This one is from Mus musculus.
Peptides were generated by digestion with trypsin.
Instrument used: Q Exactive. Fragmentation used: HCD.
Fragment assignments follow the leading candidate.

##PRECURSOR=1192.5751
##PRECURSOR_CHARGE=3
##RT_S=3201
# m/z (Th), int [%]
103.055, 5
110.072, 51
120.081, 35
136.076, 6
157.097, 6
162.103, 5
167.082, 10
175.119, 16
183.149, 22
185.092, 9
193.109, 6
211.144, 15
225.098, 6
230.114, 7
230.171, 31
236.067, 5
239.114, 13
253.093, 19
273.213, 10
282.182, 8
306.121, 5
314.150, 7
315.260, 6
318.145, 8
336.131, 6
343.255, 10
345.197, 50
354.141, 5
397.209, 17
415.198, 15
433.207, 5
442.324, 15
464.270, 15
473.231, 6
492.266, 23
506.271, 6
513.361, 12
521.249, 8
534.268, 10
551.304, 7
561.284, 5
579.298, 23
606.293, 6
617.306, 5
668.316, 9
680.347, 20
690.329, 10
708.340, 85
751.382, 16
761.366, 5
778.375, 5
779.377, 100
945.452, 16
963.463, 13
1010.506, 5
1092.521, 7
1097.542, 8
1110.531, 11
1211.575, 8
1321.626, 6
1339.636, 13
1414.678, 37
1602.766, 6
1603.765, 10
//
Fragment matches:
  110.072 Imm-H
  120.081 Imm-F
  136.076 Imm-Y
  157.097 int PS-CO
  167.082 int PS-H2O
  175.119 y1
  183.149 int PL-CO
  185.092 int PS
  211.144 int PL
  225.098 int DH-CO
  230.114 int TQ
  230.171 cleaved tag
  239.114 int HT
  253.093 int DH
  282.182 int PLA
  318.145 int PGY
  336.131 int DHT-H2O
  345.197 b1
  354.141 int DHT
  397.209 int PLAD
  433.207 int PSFT
  464.270 a2
  492.266 b2
  521.249 y4
  534.268 int PLADH
  551.304 a3
  561.284 b3-H2O
  579.298 b3
  668.316 y5
  680.347 a4
  690.329 b4-H2O
  708.340 b4
  751.382 a5
  761.366 b5-H2O
  779.377 b5
  945.452 b7-H2O
  963.463 b7
  1010.506 y8
  1092.521 b8-H2O
  1097.542 y9
  1110.531 b8
  1211.575 b9
  1321.626 b10-H2O
  1339.636 b10
  1414.678 y12
  1602.766 y14
  1603.765 y14 iso1
Rank 1: (+229.16)-DFSEAPSFTQPLADHTSTPGYSTQLFC(+57.02)SVR
Probability correct: 99%
Competing matches: -
Chemical formula: C155[13C]4H236N39[15N]O52S; Monoisotopic mass: 3574.6878 Da; Intensity explained: 86%; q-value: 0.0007; From protein: Myosin-binding protein H (Mybph, P70402); Location: 383-412; Species: Mus musculus